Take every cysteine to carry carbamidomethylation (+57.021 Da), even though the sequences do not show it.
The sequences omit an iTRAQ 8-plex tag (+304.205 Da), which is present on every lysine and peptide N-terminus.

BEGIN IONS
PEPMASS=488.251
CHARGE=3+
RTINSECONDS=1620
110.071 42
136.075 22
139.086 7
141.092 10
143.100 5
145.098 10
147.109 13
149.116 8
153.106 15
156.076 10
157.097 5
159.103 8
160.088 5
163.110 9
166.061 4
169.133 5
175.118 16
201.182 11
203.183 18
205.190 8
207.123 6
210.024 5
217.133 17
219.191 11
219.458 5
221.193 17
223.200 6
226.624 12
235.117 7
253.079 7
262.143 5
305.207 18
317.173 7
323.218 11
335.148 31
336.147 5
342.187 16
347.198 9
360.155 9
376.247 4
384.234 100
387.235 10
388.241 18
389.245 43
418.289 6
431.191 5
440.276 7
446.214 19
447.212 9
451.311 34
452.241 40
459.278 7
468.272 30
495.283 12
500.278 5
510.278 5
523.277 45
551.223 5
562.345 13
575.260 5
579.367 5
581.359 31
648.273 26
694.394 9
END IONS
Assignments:
110.071: immonium H
136.075: immonium Y
175.118: y1
335.148: y2
440.276: a1
468.272: b1
551.223: y4
581.359: b2
648.273: y5
Leading candidate: YLPHPTDCR, 99%
Matched intensity: 23%
Bond coverage: 6 of 8
Source protein: Chondroitin proteoglycan 2 (C7M84_012865, A0A3R7PJY3)
Taxon: Penaeus vannamei
Observed mass: 1461.731 Da
Residues whose order the peaks leave open: P3-H4, T6-D7

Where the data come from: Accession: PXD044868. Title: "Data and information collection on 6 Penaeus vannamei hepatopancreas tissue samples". organism=Penaeus vannamei. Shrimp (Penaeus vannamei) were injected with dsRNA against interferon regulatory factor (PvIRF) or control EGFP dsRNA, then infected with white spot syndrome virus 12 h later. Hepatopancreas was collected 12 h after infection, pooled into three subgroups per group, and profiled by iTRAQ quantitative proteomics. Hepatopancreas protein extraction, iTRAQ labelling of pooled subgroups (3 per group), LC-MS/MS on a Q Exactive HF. The sample: material: hepatopancreas; treatment: white spot syndrome virus infection; time: 12 h post infection. Digestion enzyme: trypsin. Instrument for these spectra: Q Exactive HF.